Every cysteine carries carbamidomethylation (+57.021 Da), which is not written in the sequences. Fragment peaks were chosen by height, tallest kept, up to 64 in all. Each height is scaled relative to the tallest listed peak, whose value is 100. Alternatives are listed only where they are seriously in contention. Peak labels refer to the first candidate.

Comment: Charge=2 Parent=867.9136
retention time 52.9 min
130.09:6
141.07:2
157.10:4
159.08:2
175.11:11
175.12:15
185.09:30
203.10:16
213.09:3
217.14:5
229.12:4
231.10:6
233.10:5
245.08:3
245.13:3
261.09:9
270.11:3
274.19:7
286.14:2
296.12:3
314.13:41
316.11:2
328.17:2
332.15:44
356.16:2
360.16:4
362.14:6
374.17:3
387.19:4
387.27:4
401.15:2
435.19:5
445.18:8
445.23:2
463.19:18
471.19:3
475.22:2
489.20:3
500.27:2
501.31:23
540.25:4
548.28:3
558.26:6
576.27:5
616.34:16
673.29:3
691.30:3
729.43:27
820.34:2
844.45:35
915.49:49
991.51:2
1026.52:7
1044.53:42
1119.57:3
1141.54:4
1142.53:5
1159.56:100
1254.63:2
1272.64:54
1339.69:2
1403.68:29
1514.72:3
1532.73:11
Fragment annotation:
- y1, 175.12
- y2, 274.19
- y3, 387.27
- y4, 501.31
- y5, 616.34
- y6, 729.43
- y7, 844.45
- y8, 915.49
- y9, 1044.53
- y10, 1159.56
- y11, 1272.64
- y12, 1403.68
- y13, 1532.73
- b2, 203.10
- b3, 332.15
- b4, 463.19
- b5, 576.27
- b6, 691.30
- b7, 820.34
- y9-H2O, 1026.52
- y10-H2O, 1141.54
- y10-NH3, 1142.53
- y11-H2O, 1254.63
- y13-H2O, 1514.72
- b2-H2O, 185.09
- b3-H2O, 314.13
- b4-H2O, 445.18
- b5-H2O, 558.26
- b6-H2O, 673.29
- a2, 175.11
- a4, 435.19
- a5, 548.28
- int TE-H2O, 213.09
- int ML-CO, 217.14
- int LD, 229.12
- int TE, 231.10
- int EM-CO, 233.10
- int DE, 245.08
- int ML, 245.13
- int EM, 261.09
- int DEA, 316.11
- int EML-H2O, 356.16
- int MLD, 360.16
- int TEM, 362.14
- int EML, 374.17
- int TEML, 475.22
- int EMLD, 489.20
Candidate sequences:
#1 TTEMLDEADLDNLVR (prob. 99%)
PTMs: none; Monoisotopic mass: 1733.8142 Da; Error: -0.9 ppm; Intensity explained: 93%; Bond coverage: 13 of 14; Precursor neutral mass: 1733.813 Da; Order not shown by the fragments: none

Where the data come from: The biological material was derived from Synechocystis sp. PCC 6803 substr. GT-I. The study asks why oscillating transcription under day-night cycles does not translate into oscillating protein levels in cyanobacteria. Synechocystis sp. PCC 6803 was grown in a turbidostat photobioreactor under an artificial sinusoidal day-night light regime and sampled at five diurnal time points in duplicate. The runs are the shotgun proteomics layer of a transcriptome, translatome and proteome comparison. Sample conditions: strain: PCC 6803 substrain GT-I; material: cells; medium: BG-11; setting: turbidostat photobioreactor, artificial day-night light regime, 7% CO2. Proteins were proteolysed with trypsin. Mass spectrometer: Q Exactive HF. Fragmentation method: HCD.